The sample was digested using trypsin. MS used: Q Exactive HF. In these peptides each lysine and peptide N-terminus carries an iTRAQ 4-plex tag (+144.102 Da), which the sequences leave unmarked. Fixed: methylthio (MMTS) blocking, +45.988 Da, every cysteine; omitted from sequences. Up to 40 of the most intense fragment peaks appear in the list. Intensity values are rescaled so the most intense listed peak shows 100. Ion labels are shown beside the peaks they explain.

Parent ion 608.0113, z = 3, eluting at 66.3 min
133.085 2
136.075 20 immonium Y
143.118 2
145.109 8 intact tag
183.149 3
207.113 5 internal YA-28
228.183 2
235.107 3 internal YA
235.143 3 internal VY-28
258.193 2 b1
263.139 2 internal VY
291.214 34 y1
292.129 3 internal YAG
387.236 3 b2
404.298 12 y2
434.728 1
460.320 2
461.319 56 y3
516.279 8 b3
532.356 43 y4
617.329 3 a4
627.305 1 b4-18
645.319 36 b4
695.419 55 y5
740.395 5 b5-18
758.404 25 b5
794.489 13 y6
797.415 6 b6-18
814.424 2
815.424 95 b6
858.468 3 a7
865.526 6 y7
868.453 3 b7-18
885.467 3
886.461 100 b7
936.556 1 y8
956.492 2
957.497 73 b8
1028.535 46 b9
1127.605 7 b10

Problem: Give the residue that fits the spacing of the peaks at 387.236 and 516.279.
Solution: The residue mass of glutamate (E) is 129.043, which matches the gap of 129.043.

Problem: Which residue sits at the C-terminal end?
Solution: Lysine (K).

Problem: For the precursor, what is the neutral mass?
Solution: The neutral mass is 1821.012 Da, from (m/z − 1.00728) × 3.

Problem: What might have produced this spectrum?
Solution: IEEELGAAAVYAGLK - 99%